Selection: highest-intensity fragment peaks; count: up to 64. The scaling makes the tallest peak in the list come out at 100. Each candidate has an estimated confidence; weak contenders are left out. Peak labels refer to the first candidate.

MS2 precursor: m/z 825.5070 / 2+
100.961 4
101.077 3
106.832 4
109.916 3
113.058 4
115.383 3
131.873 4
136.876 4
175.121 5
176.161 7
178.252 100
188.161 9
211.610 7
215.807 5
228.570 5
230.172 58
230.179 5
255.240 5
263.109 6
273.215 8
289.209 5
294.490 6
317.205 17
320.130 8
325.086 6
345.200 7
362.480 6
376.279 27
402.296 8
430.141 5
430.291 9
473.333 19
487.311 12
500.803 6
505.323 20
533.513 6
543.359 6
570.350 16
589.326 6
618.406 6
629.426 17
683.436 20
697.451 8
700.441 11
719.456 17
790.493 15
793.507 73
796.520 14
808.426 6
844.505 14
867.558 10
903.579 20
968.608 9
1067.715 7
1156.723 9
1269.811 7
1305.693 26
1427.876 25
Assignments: 376.279 = y1; 505.323 = y2; 618.406 = y3; 719.456 = y4; 790.493 = y5; 903.579 = y6; 317.205 = b1; 430.291 = b2; 487.311 = b3; 1156.723 = y9-CH4SO; 1269.811 = y10-CH4SO; 570.350 = b4-CH4SO; 683.436 = b5-CH4SO; 796.520 = b6-CH4SO; 867.558 = b7-CH4SO; 968.608 = b8-CH4SO; 289.209 = a1; 402.296 = a2; 793.507 = p-CH4SO^2+; 230.172 = whole tag
ID: [+229.1629]-SLGM[+15.9949]ILATIEK[+229.1629] 0.99
PTMs: a TMT 6/10/11-plex tag on the N-terminus, oxidation on M4 and a TMT 6/10/11-plex tag on K11
Chemical formula: C68[13C]8H134N14[15N]2O21S
Monoisotopic mass: 1648.9839 Da
Intensity explained: 49%
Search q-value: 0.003
From protein: 60 kDa chaperonin (Dhaf_0735, B8FW13)
Protein positions: 294-304
Protein's organism: Desulfitobacterium hafniense
Neutral mass: 1648.999 Da

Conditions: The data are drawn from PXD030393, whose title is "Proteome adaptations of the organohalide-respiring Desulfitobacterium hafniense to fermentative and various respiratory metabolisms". organism=Desulfitobacterium hafniense DCB-2. Conditions of this sample: strain: DCB-2; material: cells; extract: OFF-Gel peptide fraction; fraction: 07. Peptides were generated by digestion with trypsin. Spectra were recorded on Orbitrap Fusion Lumos using HCD fragmentation.